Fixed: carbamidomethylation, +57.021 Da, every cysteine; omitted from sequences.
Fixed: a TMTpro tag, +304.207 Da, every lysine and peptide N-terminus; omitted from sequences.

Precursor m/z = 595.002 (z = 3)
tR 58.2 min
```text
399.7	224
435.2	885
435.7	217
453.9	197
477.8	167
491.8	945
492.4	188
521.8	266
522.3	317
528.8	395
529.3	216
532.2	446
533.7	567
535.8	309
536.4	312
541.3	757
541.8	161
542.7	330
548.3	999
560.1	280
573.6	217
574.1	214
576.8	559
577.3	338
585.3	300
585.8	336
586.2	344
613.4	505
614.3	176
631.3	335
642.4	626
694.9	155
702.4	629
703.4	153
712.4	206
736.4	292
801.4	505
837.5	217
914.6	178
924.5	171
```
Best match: LAHDGALVAVHYGR (0.99)
Mods: only the fixed ones; Calculated mass: 1781.9861 Da; Bond coverage: 8 of 13; Neutral mass: 1781.984 Da
Fragment assignments: 399.7 b5^2, 435.2 b6^2, 491.8 b7^2, 521.8 y10^2, 532.2 y4, 541.3 b8^2, 576.8 b9^2, 613.4 y5-18, 614.3 y5-18+i, 631.3 y5, 694.9 b11^2, 702.4 y6, 703.4 y6+i, 801.4 y7, 914.6 y8

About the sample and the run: Sampled organism(s): Streptomyces formicae. The sample: material: whole-cell biomass; medium: SFM agar; time: 5 days growth. Digestion was done with trypsin. The measurements used Orbitrap Eclipse as the mass spectrometer and CID for fragmentation. Low-resolution MS/MS; allow 0.5 m/z on fragment masses.